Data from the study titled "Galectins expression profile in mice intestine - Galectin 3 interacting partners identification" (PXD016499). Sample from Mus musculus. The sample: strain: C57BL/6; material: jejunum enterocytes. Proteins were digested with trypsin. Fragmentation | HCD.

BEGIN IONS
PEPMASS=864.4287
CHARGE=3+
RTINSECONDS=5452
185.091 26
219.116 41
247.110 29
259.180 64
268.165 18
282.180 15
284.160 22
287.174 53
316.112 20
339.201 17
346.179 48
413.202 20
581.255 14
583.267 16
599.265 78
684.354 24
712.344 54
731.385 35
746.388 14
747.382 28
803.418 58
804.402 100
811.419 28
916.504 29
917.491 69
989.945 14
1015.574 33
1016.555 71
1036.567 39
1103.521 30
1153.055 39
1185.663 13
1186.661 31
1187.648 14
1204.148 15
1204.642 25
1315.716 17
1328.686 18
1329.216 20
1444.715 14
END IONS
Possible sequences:
1) [Delta:H(2)C(2)]-IFVGGIKEDTEEYNLRDYFEK - very low
Measured neutral mass: 2590.264 Da
Explained peaks: a2 259.180, b2 287.174, y15^2+ 989.945, y18^2+ 1103.521, y19^2+ 1153.055